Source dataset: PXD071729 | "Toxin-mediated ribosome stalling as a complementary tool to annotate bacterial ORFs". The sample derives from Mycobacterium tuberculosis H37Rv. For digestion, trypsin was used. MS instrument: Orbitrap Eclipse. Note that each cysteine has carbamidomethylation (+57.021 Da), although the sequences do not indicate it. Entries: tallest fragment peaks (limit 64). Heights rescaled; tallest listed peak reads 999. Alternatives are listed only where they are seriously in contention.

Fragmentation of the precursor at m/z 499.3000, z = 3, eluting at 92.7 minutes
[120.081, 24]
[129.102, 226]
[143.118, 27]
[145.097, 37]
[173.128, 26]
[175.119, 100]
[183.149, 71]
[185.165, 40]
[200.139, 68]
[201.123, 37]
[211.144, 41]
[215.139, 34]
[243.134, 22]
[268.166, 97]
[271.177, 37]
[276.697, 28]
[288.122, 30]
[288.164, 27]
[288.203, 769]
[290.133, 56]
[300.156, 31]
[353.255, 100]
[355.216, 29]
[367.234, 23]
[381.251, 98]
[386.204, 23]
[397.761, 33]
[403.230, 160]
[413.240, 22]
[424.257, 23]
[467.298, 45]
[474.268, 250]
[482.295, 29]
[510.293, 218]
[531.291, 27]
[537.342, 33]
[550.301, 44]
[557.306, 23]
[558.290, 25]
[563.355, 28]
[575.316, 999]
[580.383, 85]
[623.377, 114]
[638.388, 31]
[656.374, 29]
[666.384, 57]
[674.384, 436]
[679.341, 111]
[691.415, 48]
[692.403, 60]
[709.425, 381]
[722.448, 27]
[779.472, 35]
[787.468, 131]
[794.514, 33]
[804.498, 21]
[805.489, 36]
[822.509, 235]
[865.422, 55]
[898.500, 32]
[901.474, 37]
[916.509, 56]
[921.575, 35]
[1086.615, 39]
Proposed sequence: AKPLGIEIVTADLR
Est. probability: 0.95
Lower-ranked matches: none close
Calculated mass: 1494.8770 Da
Explained intensity: 82%
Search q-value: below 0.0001
Protein: Probable glycine dehydrogenase (decarboxylating) (gcvP, P9WN53)
Taxon: Mycobacterium tuberculosis
Peak assignments: 575.316 (y5); 288.203 (y2); 674.384 (y6); 709.425 (b7); 474.268 (y4); 822.509 (b8); 510.293 (internal-PLGIE); 403.230 (y3); 787.468 (y7); 623.377 (internal-PLGIEI); 175.119 (y1); 381.251 (internal-PLGI); 268.166 (internal-PLG); 580.383 (b6); 183.149 (internal-PL-CO); 200.139 (b2); 692.403 (b7-NH3); 916.509 (y8); 691.415 (b7-H2O); 467.298 (b5); 211.144 (internal-PL); 1086.615 (y10); 201.123 (internal-VT); 271.177 (y2-NH3); 805.489 (b8-NH3); 921.575 (b9); 215.139 (internal-IE-CO); 794.514 (a8); 898.500 (y8-H2O); 300.156 (internal-GIE); 288.122 (internal-TAD); 355.216 (b7 2+); 656.374 (y6-H2O); 563.355 (b6-NH3); 288.164 (y5 2+); 173.128 (internal-VT-CO); 558.290 (y5-NH3); 557.306 (y5-H2O); 386.204 (y3-NH3); 243.134 (internal-IE); 413.240 (internal-LGIE); 804.498 (b8-H2O)